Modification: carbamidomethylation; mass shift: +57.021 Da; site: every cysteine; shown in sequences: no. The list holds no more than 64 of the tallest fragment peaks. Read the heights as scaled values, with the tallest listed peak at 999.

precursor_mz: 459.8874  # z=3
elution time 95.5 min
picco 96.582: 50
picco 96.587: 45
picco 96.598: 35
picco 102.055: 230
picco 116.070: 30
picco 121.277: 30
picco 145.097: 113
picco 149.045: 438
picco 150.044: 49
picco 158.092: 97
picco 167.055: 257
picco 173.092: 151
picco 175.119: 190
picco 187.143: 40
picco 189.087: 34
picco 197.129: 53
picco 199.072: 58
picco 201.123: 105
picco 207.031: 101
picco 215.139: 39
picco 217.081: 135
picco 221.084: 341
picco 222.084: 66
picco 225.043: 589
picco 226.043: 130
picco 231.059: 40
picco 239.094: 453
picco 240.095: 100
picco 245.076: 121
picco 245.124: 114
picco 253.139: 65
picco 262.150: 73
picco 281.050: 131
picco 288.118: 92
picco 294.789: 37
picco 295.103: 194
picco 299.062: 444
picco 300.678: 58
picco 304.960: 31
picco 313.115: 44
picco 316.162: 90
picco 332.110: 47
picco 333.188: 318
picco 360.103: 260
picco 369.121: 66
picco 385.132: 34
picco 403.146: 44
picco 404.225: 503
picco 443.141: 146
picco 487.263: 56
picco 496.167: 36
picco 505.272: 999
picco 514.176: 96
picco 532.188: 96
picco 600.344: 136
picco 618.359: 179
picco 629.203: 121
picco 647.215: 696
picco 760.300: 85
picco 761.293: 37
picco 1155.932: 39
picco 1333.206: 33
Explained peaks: 505.272 (y5), 647.215 (b6), 404.225 (y4), 333.188 (y3), 360.103 (b3), 102.055 (immonium E), 175.119 (y1), 618.359 (y6), 173.092 (internal TA), 443.141 (b4-H2O), 600.344 (y6-H2O), 217.081 (a2), 629.203 (b6-H2O), 245.076 (b2), 245.124 (y2-NH3), 145.097 (internal TA-CO), 158.092 (y1-NH3), 532.188 (b5), 514.176 (b5-H2O), 288.118 (internal DTA), 316.162 (y3-NH3), 760.300 (b7), 262.150 (y2), 253.139 (y5++), 300.678 (y6-H2O++), 487.263 (y5-H2O), 197.129 (internal LT-H2O), 332.110 (a3), 403.146 (internal DTAD), 187.143 (internal LT-CO), 215.139 (internal LT)
Top candidate: DEDTADILTAASR
Confidence: near certain
PTMs: none
Elemental formula: C55H92N16O25
Calculated monoisotopic mass: 1376.6420 Da
Bond coverage: 10 of 12
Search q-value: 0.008
Precursor neutral mass: 1376.640 Da

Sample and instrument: Digestion: trypsin. Tandem mass spectra were obtained on Q Exactive by means of HCD fragmentation.